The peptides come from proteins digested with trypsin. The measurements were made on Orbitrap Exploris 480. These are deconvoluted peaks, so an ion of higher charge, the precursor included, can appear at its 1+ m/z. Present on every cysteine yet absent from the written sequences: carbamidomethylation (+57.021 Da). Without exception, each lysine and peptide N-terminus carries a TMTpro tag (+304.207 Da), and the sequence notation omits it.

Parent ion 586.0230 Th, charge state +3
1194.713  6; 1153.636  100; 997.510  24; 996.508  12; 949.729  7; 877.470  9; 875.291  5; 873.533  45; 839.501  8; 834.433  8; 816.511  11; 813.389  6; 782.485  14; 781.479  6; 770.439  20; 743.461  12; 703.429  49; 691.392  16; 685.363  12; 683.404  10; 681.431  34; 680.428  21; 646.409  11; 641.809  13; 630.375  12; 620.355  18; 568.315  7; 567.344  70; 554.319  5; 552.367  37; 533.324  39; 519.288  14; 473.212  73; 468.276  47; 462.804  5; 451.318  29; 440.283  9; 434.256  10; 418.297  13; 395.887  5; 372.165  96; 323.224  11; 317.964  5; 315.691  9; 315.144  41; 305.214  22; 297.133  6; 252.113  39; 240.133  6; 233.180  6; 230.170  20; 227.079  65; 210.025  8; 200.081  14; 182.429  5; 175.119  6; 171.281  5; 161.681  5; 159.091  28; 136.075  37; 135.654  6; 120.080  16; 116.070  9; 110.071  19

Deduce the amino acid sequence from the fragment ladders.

The precursor m/z of 586.0230 at charge 3+ translates to a neutral mass of 1755.047 Da.

The y ladder begins at 19.018 (water plus a proton) and is read from the C-terminus:
y1 451.318: +432.300 = K(+304.21)
y2 552.367: +101.049 = T
y3 683.404: +131.037 = M
y4 770.439: +87.035 = S
Last y ion to MH+: 985.62 = residues left unassigned

b series read N-terminus first; origin at a proton (1.007):
b1 434.256: +433.249 = E with the terminal +304.21
b2 533.324: +99.068 = V
b3 646.409: +113.085 = L/I
b4 703.429: +57.020 = G
b5 816.511: +113.082 = L/I
b6 873.533: +57.022 = G

Joining the ladders at b 873.533 and y 770.439: 113.09 = L/I

Assigned peptide EVIGLGISMTK, theoretical mass 1755.046 Da. Caveat: nothing in these steps tells L from I.

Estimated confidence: 99%
Annotated peaks: 703.429 b4; 873.533 b6; 533.324 b2; 552.367 y2; 451.318 y1; 305.214 cleaved tag; 770.439 y4; 646.409 b3; 816.511 b5; 683.404 y3; 434.256 b1